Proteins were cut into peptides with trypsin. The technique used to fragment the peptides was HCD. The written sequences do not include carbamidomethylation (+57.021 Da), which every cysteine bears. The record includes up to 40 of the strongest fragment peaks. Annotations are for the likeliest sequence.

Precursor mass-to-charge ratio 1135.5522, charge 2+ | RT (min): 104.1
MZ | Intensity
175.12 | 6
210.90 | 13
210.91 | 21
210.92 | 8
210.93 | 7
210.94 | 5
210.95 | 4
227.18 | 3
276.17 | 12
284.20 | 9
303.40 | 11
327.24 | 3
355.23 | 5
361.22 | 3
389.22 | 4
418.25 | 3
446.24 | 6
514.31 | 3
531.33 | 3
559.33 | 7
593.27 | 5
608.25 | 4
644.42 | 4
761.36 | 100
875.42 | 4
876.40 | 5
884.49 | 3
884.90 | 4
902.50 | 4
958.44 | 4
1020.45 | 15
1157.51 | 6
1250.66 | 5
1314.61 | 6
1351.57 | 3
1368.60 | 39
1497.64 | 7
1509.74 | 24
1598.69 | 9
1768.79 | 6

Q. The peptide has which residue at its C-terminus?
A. Arginine, i.e. R.

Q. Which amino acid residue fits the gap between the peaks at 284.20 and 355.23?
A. The distance between the peaks is 71.03, which fits the residue mass of alanine (A), 71.04.

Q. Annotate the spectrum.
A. 175.12 y1, 276.17 y2, 593.27 y5, 761.36 y7, 876.40 y8, 1020.45 y10, 1157.51 y11, 1368.60 y13, 1497.64 y14, 1598.69 y15, 1768.79 y17, 884.90 y17(2+), 958.44 y18(2+), 227.18 b2, 284.20 b3, 355.23 b4, 559.33 b6, 902.50 b9, 1250.66 b12, 1509.74 b15, 1351.57 y13-NH3, 884.49 b9-H2O, 327.24 a4, 531.33 a6, 389.22 internal IGAF, 608.25 internal PNHGSD

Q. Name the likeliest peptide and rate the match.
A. LIGAFGLTEPNHGSDPAGMETR (prob. 0.99)

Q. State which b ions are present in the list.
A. b2, b3, b4, b6, b9, b12 and b15.